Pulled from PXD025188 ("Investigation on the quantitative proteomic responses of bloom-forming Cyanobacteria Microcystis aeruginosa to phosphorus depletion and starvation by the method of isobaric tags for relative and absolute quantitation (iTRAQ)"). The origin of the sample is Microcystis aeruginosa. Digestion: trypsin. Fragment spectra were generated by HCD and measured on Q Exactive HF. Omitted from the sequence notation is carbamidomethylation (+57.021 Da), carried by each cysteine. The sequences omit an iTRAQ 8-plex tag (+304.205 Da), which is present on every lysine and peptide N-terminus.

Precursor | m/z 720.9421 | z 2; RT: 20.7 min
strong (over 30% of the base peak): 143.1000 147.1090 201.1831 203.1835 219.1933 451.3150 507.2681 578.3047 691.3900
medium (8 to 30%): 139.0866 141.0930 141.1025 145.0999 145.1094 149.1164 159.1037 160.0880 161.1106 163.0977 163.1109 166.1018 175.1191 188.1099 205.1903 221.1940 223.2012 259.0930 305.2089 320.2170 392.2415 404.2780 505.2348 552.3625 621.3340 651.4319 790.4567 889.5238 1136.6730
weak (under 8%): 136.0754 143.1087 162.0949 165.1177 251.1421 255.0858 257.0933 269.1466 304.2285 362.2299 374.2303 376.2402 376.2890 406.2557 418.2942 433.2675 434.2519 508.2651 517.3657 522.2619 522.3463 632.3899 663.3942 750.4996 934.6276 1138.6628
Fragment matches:
y1 +K: 451.3150
y2 +T: 552.3625
y3 +V: 651.4319
y4 +V: 750.4996
b1 +S: 392.2415
b2 +N(+0.98): 507.2681
b3 +A: 578.3047
b4 +I: 691.3900
b5 +V: 790.4567
b6 +V: 889.5238
a4: 663.3942
tag ion: 305.2089
Likeliest peptide: SN(+0.98)AIVVTK
How sure: 99%
Formula: C50[13C]14H113N15[15N]2O19 | Calculated monoisotopic mass: 1439.8809 Da | Precursor error: -7.8 ppm | Matched intensity: 25% | Backbone bonds with an ion: 7 of 7 | Source protein: Bifunctional purine biosynthesis protein PurH (purH, B0JL55) | Residues: 414-421 | Species: Microcystis aeruginosa | Residues whose order the peaks leave open: none